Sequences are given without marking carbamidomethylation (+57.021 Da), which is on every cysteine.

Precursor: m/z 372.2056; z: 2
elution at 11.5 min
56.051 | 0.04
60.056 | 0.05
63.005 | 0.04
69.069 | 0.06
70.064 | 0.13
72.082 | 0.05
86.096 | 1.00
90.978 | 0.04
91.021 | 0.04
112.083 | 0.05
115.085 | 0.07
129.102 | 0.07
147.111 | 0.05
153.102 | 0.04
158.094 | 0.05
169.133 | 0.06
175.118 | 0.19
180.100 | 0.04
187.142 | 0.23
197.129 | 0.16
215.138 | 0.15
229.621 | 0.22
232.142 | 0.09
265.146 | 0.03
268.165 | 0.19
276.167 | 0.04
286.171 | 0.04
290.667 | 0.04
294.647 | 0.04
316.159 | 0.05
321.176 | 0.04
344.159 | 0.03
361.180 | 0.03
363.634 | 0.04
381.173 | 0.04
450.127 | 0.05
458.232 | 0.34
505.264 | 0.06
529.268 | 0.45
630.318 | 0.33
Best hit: ITAPEGR
Conf.: 0.99
Chemical formula: C31H54N10O11 | Explained intensity: 77% | Backbone bonds with an ion: 6 of 6 | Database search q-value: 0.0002 | Protein: Cubilin (CUBN, O60494) | Taxon: Homo sapiens | Measured neutral mass: 742.397 Da
Labelled peaks: 70.064 [immonium P]; 86.096 [immonium L/I]; 158.094 [y1-NH3]; 175.118 [y1]; 187.142 [a2]; 197.129 [b2-H2O]; 215.138 [b2]; 229.621 [y4^2]; 232.142 [y2]; 268.165 [b3-H2O]; 286.171 [b3]; 344.159 [y3-NH3]; 361.180 [y3]; 458.232 [y4]; 529.268 [y5]; 630.318 [y6]

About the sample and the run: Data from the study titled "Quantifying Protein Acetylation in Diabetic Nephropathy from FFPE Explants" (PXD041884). In terms of species, the sample is from Homo sapiens. Experimental condition: material: kidney explant tissue (formalin-fixed paraffin-embedded); clinical group: diabetic kidney disease. The protease used was trypsin. Tandem mass spectra were obtained on 6550 iFunnel Q-TOF LC/MS by means of CID fragmentation.